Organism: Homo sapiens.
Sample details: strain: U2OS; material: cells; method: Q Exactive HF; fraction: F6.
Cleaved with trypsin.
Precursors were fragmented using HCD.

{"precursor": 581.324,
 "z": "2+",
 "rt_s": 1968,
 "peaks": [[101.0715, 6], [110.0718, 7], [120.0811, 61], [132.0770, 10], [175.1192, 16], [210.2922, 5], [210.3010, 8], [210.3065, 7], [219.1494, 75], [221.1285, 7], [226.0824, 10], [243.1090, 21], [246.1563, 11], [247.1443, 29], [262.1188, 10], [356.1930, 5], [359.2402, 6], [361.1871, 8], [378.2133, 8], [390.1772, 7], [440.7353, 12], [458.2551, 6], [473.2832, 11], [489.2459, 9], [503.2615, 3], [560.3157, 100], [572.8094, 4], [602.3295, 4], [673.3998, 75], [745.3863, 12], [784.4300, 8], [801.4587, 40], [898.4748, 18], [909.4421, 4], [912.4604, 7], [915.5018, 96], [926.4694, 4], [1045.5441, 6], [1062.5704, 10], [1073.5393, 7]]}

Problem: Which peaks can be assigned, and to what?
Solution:
175.12	y1
246.16	y2
359.24	y3
473.28	y4
560.32	y5
673.40	y6
801.46	y7
915.50	y8
458.26	y8²⁺
1062.57	y9
247.14	b2
361.19	b3
489.25	b4
602.33	b5
784.43	y7-NH3
1045.54	y9-NH3
898.47	b8-H2O
219.15	a2
572.81	precursor-NH3²⁺
243.11	NQ internal
262.12	FN internal
356.19	NQL internal
390.18	FNQ internal
503.26	FNQL internal
101.07	imm(Q)
120.08	imm(F)

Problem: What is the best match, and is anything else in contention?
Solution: VFNQLSNLAR [0.99]

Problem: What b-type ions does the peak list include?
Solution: b2, b3, b4 and b5.

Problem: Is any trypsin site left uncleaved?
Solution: Zero missed sites.

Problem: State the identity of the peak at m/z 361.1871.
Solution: The ion b3 gives the peak at m/z 361.1871; it corresponds to the first 3 residues (VFN), charge 1+.